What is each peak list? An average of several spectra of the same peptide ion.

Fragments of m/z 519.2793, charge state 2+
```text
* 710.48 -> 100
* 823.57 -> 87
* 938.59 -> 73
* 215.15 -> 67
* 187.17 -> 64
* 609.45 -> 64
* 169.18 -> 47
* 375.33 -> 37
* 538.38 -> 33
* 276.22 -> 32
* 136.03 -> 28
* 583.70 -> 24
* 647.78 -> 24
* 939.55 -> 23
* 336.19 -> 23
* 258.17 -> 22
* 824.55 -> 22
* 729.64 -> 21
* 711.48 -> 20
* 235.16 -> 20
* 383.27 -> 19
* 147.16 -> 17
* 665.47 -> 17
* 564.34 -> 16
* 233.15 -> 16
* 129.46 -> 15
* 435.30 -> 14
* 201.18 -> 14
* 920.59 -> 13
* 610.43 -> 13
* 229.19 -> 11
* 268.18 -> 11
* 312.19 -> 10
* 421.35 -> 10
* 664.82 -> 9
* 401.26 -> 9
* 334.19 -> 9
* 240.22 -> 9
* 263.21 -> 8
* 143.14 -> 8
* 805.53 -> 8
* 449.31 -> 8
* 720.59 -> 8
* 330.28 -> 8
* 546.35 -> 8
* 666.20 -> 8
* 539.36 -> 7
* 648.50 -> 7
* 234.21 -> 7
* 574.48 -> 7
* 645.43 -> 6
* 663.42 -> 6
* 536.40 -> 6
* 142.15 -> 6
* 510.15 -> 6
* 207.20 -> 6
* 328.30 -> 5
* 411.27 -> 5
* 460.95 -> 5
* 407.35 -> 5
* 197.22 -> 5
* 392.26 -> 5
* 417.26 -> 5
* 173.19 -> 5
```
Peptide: VDLTAYVEK (99%)
Monoisotopic mass: 1036.5441 Da
Fragment matches: 147.16 (y1 +K), 276.22 (y2 +E), 375.33 (y3 +V), 538.38 (y4 +Y), 609.45 (y5 +A), 710.48 (y6 +T), 823.57 (y7 +L), 938.59 (y8 +D), 215.15 (b2 +VD), 328.30 (b3 +L), 663.42 (b6 +TAY), 258.17 (y2-H2O), 805.53 (y7-H2O), 920.59 (y8-H2O), 460.95 (y8-H2O++), 197.22 (b2-H2O), 411.27 (b4-H2O), 645.43 (b6-H2O), 187.17 (a2), 136.03 (imm(Y)), 539.36 (y4 13C), 610.43 (y5 13C), 711.48 (y6 13C), 824.55 (y7 13C), 939.55 (y8 13C)

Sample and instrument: The sample was obtained from Zea mays. How were the ions fragmented? By HCD. Expect fragment mass errors of up to 0.5 m/z.